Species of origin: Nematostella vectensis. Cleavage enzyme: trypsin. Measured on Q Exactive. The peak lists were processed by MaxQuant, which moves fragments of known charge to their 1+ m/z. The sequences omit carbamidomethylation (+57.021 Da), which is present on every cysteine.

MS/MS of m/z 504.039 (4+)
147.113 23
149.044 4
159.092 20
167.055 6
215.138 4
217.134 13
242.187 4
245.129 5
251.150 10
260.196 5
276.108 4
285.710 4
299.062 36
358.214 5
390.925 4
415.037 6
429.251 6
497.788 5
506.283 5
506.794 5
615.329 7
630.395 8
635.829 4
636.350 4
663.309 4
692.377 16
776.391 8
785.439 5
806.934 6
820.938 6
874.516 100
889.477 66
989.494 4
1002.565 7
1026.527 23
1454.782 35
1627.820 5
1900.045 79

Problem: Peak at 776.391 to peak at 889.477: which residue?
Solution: The peaks are 113.086 apart, matching leucine or isoleucine (L/I) with residue mass 113.084.

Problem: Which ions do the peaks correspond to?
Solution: 147.113 y1, 260.196 y2, 630.395 y5, 874.516 y7, 1900.045 y15, 215.138 b2, 776.391 b6, 889.477 b7, 1002.565 b8, 692.377 b11(2+), 242.187 y2-H2O, 429.251 y3-NH3, 217.134 int PF-CO, 245.129 int PF, 251.150 int LH, 358.214 int PFL, 615.329 int PFLAW, 159.092 immonium W

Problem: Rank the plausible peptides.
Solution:
#1 LTRFEELLHPFLAWLK | confident, 99%